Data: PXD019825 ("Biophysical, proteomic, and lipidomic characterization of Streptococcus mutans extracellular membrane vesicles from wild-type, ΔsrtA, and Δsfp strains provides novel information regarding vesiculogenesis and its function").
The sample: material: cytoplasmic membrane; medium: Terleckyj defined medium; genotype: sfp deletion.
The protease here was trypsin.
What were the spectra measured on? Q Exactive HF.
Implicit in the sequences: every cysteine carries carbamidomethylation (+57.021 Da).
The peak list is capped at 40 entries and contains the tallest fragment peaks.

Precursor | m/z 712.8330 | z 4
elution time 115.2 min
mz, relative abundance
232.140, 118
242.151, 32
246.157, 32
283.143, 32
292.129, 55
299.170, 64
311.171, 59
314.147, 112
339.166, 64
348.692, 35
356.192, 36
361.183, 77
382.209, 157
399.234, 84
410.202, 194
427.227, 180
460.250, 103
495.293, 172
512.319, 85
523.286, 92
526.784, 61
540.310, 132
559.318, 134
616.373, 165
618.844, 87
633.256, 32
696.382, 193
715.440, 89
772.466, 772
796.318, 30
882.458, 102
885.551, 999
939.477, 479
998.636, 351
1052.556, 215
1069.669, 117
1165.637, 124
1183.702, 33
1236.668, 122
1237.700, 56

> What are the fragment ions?
y2 +GR at 232.140, y3 +E at 361.183, y4 +V at 460.250, y5 +V at 559.318, y6 +H at 696.382, y6^2+ at 348.692, y7 +W at 882.458, y8 +G at 939.477, y9 +I at 1052.556, y9^2+ at 526.784, y10 +L at 1165.637, y11 +A at 1236.668, y11^2+ at 618.844, b6 at 633.256, b7 +Y at 796.318, int. GYA at 292.129

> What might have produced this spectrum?
TSSGNWYYFGNDGYALIGWHVVEGR
Probability: 0.99

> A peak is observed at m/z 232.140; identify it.
m/z 232.140 is assigned as y2, that is, the last 2 residues (GR), charge 1+.